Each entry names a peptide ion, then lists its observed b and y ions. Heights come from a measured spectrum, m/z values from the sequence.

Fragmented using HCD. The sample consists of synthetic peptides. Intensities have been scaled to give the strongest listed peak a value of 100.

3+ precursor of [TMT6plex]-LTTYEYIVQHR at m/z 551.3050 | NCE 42
175.1190 61 y1
270.1561 6 y4++
312.1779 26 y2
326.6981 1 y5++
343.2543 32 b1
440.2365 43 y3
444.3019 43 b2
539.3049 100 y4
545.3496 93 b3
652.3889 50 y5
708.4130 45 b4
815.4523 31 y6
837.4556 76 b5
944.4948 9 y7
1000.5189 14 b6
1107.5582 1 y8
1113.6029 2 b7

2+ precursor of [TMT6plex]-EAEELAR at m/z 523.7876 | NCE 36
175.1190 76 y1
246.1561 5 y2
359.2401 17 y3
430.2499 4 b2
488.2827 19 y4
559.2925 26 b3
688.3351 100 b4
801.4192 46 b5
872.4563 24 b6

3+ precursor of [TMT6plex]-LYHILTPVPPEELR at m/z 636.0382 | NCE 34
175.1190 5 y1
288.2030 12 y2
322.1919 100 b3++
343.2543 5 b1
370.7005 74 y6++
378.7339 61 b4++
417.2456 4 y3
435.2760 29 b5++
468.7611 1 y8++
485.7998 16 b6++
506.3176 30 b2
519.2849 2 y9++
534.3262 8 b7++
583.8604 3 b8++
643.3765 93 b3
740.3937 74 y6
756.4606 19 b4
839.4622 6 y7
869.5446 11 b5
936.5149 57 y8
970.5923 6 b6
1037.5626 17 y9
1150.6466 9 y10
1166.7135 2 b8

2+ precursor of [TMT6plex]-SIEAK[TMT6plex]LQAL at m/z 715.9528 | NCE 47
132.1019 5 y1
203.1390 1 y2
317.2022 100 b1
331.1976 1 y3
430.2863 35 b2
494.3156 22 b5++
550.8576 6 b6++
559.3289 81 b3
614.8869 4 b7++
630.3660 37 b4
801.5396 6 y5
872.5767 4 y6
987.6239 1 b5
1001.6193 2 y7
1114.7034 1 y8

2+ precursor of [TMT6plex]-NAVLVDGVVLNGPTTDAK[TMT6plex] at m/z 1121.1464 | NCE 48
344.2131 75 b1
376.2757 15 y1
415.2502 100 b2
447.3128 31 y2
514.3187 67 b3
562.3398 4 y3
627.4027 27 b4
663.3875 2 y4
726.4711 6 b5
841.4981 9 b6
861.4879 2 y6
898.5195 8 b7
918.5094 2 y7
997.5880 2 b8

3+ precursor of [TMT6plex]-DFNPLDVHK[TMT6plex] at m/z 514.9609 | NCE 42
257.1710 54 y2++
306.7052 5 y3++
345.1971 20 b1
364.2186 1 y4++
376.2757 62 y1
469.2870 1 y6++
492.2656 29 b2
513.3347 34 y2
606.3085 100 b3
612.4031 10 y3
703.3613 3 b4
727.4300 12 y4
816.4453 2 b5
840.5141 1 y5
931.4723 14 b6

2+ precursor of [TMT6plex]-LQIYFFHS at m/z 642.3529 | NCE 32
243.1088 44 y2
343.2543 8 b1
390.1772 9 y3
537.2456 3 y4
584.3969 36 b3
589.8316 15 b7++
700.3090 2 y5
747.4603 69 b4
894.5287 100 b5
941.4516 2 y7
1041.5970 93 b6

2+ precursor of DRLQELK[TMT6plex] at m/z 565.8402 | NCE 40
272.1353 26 b2
376.2757 100 y1
385.2194 8 b3
489.3598 57 y2
508.3267 68 y6++
618.4024 48 y3
642.3206 16 b5
746.4610 35 y4
755.4046 8 b6
859.5450 40 y5

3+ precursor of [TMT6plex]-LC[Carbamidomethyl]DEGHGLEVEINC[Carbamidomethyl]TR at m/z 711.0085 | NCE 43
175.1190 43 y1
276.1666 6 y2
343.2543 21 b1
436.1973 5 y3
471.2211 28 b6++
499.7318 38 b7++
503.2849 13 b2
550.2402 9 y4
556.2738 5 b8++
618.3119 100 b3
620.7951 7 b9++
663.3243 20 y5
664.3248 6 y11++
670.3293 1 b10++
747.3544 40 b4
792.3669 17 y6
804.3759 89 b5
891.4353 15 y7
941.4348 3 b6
1020.4778 11 y8
1133.5619 5 y9
1190.5834 13 y10

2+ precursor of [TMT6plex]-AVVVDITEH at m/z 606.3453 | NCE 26
156.0768 100 y1
285.1194 21 y2
301.2073 5 b1
386.1670 17 y3
400.2757 6 b2
499.2511 19 y4
499.3441 8 b3
598.4125 11 b4
614.2780 3 y5
713.4395 47 b5
812.4149 2 y7
826.5236 23 b6
911.4833 2 y8
927.5712 23 b7
1056.6139 53 b8